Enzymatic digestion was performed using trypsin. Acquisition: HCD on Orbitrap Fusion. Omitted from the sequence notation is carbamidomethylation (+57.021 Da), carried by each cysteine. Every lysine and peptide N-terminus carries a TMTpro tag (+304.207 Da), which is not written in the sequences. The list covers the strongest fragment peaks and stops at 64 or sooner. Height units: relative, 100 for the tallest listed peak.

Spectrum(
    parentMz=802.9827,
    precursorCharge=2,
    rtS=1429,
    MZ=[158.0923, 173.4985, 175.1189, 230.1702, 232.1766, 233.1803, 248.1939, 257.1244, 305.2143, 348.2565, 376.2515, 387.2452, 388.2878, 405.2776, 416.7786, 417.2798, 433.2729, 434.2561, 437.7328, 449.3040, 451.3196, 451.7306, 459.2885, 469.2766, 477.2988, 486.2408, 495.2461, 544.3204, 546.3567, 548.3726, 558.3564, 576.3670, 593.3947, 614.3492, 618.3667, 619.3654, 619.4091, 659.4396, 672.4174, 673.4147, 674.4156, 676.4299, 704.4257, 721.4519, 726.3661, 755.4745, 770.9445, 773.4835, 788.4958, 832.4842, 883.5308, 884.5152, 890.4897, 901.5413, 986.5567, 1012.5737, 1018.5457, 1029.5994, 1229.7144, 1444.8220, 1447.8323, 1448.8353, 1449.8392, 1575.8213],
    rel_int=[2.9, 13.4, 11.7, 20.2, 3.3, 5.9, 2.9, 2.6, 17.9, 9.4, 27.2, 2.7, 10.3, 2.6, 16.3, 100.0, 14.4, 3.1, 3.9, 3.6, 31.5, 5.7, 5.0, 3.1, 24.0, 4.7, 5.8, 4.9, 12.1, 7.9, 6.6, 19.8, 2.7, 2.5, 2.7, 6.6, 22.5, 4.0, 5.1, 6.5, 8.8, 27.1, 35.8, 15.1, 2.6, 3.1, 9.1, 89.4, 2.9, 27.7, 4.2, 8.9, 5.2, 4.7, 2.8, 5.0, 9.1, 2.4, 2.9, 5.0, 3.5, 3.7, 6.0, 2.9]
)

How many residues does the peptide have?
Number of residues: 10.

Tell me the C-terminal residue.
That is lysine (K).

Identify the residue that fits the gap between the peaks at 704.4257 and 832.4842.
Spacing 128.0585 -> glutamine (Q), residue mass 128.0586.

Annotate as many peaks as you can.
451.3196 = y1+; 619.4091 = y3+; 676.4299 = y4+; 773.4835 = y5+; 387.2452 = y5++; 901.5413 = y6+; 1029.5994 = y7+; 1229.7144 = y9+; 376.2515 = b1+; 477.2988 = b2+; 576.3670 = b3+; 704.4257 = b4+; 832.4842 = b5+; 986.5567 = b7+; 884.5152 = y6-NH3+; 1012.5737 = y7-NH3+; 459.2885 = b2-H2O+; 558.3564 = b3-H2O+; 348.2565 = a1+; 449.3040 = a2+; 548.3726 = a3+; 257.1244 = internal QQ; 305.2143 = whole tag

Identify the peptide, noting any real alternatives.
ATVQQPGPAK - 99%